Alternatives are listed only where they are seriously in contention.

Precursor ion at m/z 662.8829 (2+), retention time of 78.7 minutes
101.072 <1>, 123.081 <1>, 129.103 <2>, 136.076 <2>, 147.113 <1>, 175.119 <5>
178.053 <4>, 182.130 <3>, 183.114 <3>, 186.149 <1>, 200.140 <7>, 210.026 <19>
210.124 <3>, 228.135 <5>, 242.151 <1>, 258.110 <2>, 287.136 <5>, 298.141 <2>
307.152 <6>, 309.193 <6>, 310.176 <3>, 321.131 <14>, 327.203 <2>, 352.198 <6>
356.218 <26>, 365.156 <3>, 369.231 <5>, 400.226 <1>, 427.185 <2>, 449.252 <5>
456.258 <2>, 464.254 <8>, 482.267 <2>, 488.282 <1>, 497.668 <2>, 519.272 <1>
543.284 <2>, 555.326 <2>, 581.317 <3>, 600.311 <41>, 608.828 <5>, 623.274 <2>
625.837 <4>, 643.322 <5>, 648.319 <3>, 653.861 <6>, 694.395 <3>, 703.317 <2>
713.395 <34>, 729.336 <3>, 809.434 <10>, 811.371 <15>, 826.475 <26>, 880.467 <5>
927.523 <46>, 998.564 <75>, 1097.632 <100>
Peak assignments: 101.07: a1, 175.12: y1, 200.14: a2, 210.12: b2-H2O, 228.14: b2, 309.19: b3-H2O, 310.18: b3-NH3, 327.20: b3, 352.20: y3-NH3, 456.26: y4, 482.27: b5-NH3, 543.28: y5, 600.31: y6, 713.40: y7, 826.48: y8, 927.52: y9, 998.56: y10, 1097.63: y11
Likeliest peptide: QVVATLLGSSPPR
Assignment confidence: high
Monoisotopic mass: 1323.7510 Da; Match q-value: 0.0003; Source protein: Oxidoreductase (CHLRE_12g559350v5, A0A2K3D5K8); Order not fixed by the main ion series: Q1-V2, S10-P12

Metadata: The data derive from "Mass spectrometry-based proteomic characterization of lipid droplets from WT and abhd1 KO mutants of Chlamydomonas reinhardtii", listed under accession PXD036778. Sampled organism(s): Chlamydomonas reinhardtii. Protease for the digest: trypsin. Mass spectrometer used: Q Exactive HF.